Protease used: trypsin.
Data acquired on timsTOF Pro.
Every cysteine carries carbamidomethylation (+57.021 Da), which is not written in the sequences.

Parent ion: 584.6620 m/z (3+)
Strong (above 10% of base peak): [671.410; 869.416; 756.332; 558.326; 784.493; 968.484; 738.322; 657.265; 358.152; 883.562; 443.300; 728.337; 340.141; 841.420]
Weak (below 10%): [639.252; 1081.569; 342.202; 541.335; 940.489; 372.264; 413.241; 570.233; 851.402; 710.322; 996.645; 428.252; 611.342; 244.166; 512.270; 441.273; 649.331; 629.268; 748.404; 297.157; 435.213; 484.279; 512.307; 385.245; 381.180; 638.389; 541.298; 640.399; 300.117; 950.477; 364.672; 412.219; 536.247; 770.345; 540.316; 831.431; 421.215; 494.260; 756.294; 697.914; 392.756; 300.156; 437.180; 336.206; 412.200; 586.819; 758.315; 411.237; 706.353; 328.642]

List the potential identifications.
GYHPDSVLVIIDAKPK (confidence 99%)

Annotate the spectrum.
244.166: y2 +PK
372.264: y3 +K
443.300: y4 +A
558.326: y5 +D
671.410: y6 +I
336.206: y6^2
784.493: y7 +I
883.562: y8 +V
996.645: y9 +L
697.914: y13^2
358.152: b3 +GYH
570.233: b5 +PD
657.265: b6 +S
756.332: b7 +V
869.416: b8 +L
435.213: b8^2
968.484: b9 +V
1081.569: b10 +I
540.316: y5-H2O
541.298: y5-NH3
340.141: b3-H2O
639.252: b6-H2O
738.322: b7-H2O
851.402: b8-H2O
950.477: b9-H2O
629.268: a6
728.337: a7
841.420: a8
940.489: a9
300.117: internal-PDS
300.156: internal-IDA
342.202: internal-IID
412.219: internal-DAKP
413.241: internal-IIDA
428.252: internal-IDAK
437.180: internal-HPDS
441.273: internal-VIID
512.270: internal-PDSVL
611.342: internal-PDSVLV

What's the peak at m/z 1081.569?
What appears at m/z 1081.569 is b10, namely the first 10 residues (GYHPDSVLVI), charge 1+.

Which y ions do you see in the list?
y2, y3, y4, y5, y6, y7, y8, y9 and y13.

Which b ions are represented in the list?
b3, b5, b6, b7, b8, b9 and b10.